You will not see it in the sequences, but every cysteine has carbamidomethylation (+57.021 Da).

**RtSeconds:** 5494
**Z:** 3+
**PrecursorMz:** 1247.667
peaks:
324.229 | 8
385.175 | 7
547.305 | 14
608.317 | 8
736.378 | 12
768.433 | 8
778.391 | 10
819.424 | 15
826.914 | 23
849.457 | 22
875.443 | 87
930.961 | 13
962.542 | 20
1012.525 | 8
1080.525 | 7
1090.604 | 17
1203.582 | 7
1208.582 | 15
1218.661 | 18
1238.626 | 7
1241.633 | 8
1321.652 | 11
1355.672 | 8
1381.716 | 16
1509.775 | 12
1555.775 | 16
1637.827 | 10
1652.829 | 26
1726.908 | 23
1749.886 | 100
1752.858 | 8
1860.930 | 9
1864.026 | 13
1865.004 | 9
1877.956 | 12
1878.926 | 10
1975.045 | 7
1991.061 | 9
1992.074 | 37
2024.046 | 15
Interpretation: HTQLQQILQQYQQIIQPPPHIQTMSVDMQLR
P(correct): 0.90
Competing matches: none
PTMs: none; Elemental formula: C164H266N48O48S2; Intensity explained: 81%; Bond coverage: 17 of 30; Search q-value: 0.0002; Protein match: YLP motif-containing protein 1 (YLPM1, P49750); Observed mass: 3739.979 Da; Stretches of unproven order: H1-Q5, P19-H20, T23-D27, M28-R31
Identified fragments:
547.305  y4
608.317  b5
736.378  b6
778.391  y13(2+)
819.424  b13(2+)
826.914  y14(2+)
849.457  b7
875.443  y15(2+)
930.961  y16-17(2+)
962.542  b8
1080.525  y9
1090.604  b9
1208.582  y10
1218.661  b10
1241.633  parent-18(3+)
1321.652  y11
1381.716  b11
1509.775  b12
1555.775  y13
1637.827  b13
1652.829  y14
1749.886  y15
1860.930  y16-17
1864.026  b15
1877.956  y16
1975.045  b16-17
1992.074  b16

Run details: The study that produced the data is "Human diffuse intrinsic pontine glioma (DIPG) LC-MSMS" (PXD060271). The sample was obtained from Homo sapiens. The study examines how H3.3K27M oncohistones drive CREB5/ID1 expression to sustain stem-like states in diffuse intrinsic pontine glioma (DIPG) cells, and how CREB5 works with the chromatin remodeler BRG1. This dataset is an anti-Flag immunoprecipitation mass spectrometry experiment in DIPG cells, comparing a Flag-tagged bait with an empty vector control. Sample details: material: cells; extract: anti-Flag immunoprecipitation. Cleaved with trypsin. Instrument: Q Exactive HF, HCD.